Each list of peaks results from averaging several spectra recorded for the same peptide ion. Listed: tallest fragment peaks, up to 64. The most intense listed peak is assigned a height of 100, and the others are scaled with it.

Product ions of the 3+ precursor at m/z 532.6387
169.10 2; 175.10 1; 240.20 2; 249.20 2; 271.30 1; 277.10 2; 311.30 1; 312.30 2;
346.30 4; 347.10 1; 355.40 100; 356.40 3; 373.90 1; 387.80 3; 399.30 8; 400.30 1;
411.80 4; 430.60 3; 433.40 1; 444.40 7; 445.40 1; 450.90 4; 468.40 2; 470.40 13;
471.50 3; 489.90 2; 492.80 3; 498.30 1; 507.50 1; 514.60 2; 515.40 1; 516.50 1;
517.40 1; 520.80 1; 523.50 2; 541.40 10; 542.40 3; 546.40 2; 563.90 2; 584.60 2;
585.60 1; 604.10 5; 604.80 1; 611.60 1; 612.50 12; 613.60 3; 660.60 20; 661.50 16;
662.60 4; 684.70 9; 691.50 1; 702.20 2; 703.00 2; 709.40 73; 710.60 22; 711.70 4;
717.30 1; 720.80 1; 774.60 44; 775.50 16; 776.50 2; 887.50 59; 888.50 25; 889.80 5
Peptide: RYLLDLLPAAASHR
Estimated confidence: high
Not ruled out: nothing close
Modified residues: none
Molecular formula: C72H118N22O19
Theoretical neutral mass: 1594.8944 Da
Order not fixed by the main ion series: R1-D5, S12-R14
Peak assignments:
- y7-H2O++, 346.30
- y7++, 355.40
- b6++, 387.80
- y3, 399.30
- y3 iso1, 400.30
- y8++, 411.80
- b7++, 444.40
- y9++, 468.40
- y4, 470.40
- y4 iso1, 471.50
- y5, 541.40
- y5 iso1, 542.40
- b10++, 563.90
- y6, 612.50
- y6 iso1, 613.60
- y7, 709.40
- y7 iso1, 710.60
- b6, 774.60
- b6 iso1, 775.50
- b7, 887.50
- b7 iso1, 888.50

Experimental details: The biological material was derived from Gallus gallus. Peptide fragmentation: CID. Fragment tolerance: 0.5 m/z.